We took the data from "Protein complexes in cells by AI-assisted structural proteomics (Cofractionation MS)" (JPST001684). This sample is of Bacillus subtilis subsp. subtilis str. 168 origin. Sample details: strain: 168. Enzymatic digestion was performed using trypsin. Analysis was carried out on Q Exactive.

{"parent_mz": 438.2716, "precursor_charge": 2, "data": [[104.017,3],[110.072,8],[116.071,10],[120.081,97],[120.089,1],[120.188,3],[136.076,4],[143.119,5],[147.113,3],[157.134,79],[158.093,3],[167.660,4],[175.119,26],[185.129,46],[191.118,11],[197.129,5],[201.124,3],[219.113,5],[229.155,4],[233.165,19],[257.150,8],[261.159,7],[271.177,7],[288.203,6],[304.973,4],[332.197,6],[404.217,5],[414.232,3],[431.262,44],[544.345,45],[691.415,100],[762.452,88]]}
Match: ALFLIGNK [0.80]
Fragment matches:
m/z 120.081: F immonium
m/z 147.113: y1
m/z 157.134: a2
m/z 185.129: b2
m/z 261.159: y2
m/z 332.197: b3
m/z 414.232: y4-NH3
m/z 431.262: y4
m/z 544.345: y5
m/z 691.415: y6